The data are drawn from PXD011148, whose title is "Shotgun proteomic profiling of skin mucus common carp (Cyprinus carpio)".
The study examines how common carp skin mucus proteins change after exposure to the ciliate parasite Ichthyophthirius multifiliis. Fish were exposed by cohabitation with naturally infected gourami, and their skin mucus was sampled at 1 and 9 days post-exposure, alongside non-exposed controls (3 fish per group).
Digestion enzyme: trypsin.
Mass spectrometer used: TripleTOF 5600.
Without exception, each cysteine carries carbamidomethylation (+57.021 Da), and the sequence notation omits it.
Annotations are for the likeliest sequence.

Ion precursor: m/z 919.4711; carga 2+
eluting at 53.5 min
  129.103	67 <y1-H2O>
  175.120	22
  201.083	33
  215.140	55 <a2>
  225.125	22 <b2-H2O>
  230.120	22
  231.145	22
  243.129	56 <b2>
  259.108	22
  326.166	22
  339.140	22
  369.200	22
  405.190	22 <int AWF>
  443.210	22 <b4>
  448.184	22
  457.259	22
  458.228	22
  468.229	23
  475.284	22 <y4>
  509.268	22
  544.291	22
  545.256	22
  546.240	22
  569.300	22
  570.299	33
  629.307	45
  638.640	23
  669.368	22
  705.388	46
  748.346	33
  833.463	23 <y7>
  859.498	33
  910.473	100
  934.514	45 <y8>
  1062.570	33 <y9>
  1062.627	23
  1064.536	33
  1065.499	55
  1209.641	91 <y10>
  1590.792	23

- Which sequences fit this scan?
  ELEAWFQTKTENLTK
Confidence in the match: near certain